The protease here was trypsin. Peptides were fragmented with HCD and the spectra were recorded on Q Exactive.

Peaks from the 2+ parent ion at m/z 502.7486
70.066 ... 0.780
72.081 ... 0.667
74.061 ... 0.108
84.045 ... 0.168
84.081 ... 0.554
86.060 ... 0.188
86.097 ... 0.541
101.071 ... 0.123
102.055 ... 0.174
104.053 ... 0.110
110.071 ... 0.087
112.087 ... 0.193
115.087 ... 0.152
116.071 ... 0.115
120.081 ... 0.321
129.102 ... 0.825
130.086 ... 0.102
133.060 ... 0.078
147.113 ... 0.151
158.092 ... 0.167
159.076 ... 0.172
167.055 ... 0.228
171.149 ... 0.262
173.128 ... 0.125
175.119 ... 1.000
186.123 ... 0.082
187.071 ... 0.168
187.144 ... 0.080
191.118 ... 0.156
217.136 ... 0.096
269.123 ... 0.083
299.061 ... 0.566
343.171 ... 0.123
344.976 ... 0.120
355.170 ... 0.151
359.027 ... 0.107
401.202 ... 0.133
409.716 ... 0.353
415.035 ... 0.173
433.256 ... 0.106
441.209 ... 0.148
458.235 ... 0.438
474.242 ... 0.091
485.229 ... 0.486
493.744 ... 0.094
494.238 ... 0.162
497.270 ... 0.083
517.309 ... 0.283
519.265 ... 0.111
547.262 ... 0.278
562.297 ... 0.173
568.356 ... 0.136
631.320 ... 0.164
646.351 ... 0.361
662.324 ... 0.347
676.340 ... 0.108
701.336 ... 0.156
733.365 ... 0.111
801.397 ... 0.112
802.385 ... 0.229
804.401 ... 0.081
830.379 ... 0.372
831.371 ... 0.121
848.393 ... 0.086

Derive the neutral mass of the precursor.
By the relation M = (m/z − 1.00728) × 2, M is 1003.483 Da.

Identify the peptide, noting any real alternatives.
GERGFPGER (0.99)

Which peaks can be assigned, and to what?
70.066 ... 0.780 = immonium P
72.081 ... 0.667 = ?
74.061 ... 0.108 = ?
84.045 ... 0.168 = immonium E-18
84.081 ... 0.554 = ?
86.060 ... 0.188 = ?
86.097 ... 0.541 = ?
101.071 ... 0.123 = ?
102.055 ... 0.174 = immonium E
104.053 ... 0.110 = ?
110.071 ... 0.087 = ?
112.087 ... 0.193 = immonium R-17
115.087 ... 0.152 = ?
116.071 ... 0.115 = ?
120.081 ... 0.321 = immonium F
129.102 ... 0.825 = ?
130.086 ... 0.102 = ?
133.060 ... 0.078 = ?
147.113 ... 0.151 = ?
158.092 ... 0.167 = y1-17
159.076 ... 0.172 = a2
167.055 ... 0.228 = ?
171.149 ... 0.262 = ?
173.128 ... 0.125 = ?
175.119 ... 1.000 = y1
186.123 ... 0.082 = ?
187.071 ... 0.168 = b2
187.144 ... 0.080 = ?
191.118 ... 0.156 = ?
217.136 ... 0.096 = ?
269.123 ... 0.083 = ?
299.061 ... 0.566 = ?
343.171 ... 0.123 = b3
344.976 ... 0.120 = ?
355.170 ... 0.151 = ?
359.027 ... 0.107 = ?
401.202 ... 0.133 = y7-17(2+)
409.716 ... 0.353 = y7(2+)
415.035 ... 0.173 = ?
433.256 ... 0.106 = ?
441.209 ... 0.148 = y4-17
458.235 ... 0.438 = y4
474.242 ... 0.091 = y8(2+)
485.229 ... 0.486 = ?
493.744 ... 0.094 = prec-18(2+)
494.238 ... 0.162 = prec-17(2+)
497.270 ... 0.083 = ?
517.309 ... 0.283 = ?
519.265 ... 0.111 = a5
547.262 ... 0.278 = b5
562.297 ... 0.173 = ?
568.356 ... 0.136 = ?
631.320 ... 0.164 = ?
646.351 ... 0.361 = ?
662.324 ... 0.347 = y6
676.340 ... 0.108 = ?
701.336 ... 0.156 = b7
733.365 ... 0.111 = ?
801.397 ... 0.112 = y7-17
802.385 ... 0.229 = a8
804.401 ... 0.081 = ?
830.379 ... 0.372 = b8
831.371 ... 0.121 = ?
848.393 ... 0.086 = ?

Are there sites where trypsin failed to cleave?
1 missed, following R3.

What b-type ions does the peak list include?
b2, b3, b5, b7 and b8.

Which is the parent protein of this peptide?
Collagen alpha-1(II) chain (COL2A1, P02458), residues 699 to 707 (other genes whose proteins hold it: 1).

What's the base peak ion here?
Peak m/z 175.119 -> y1: the last residue (R), charge 1+.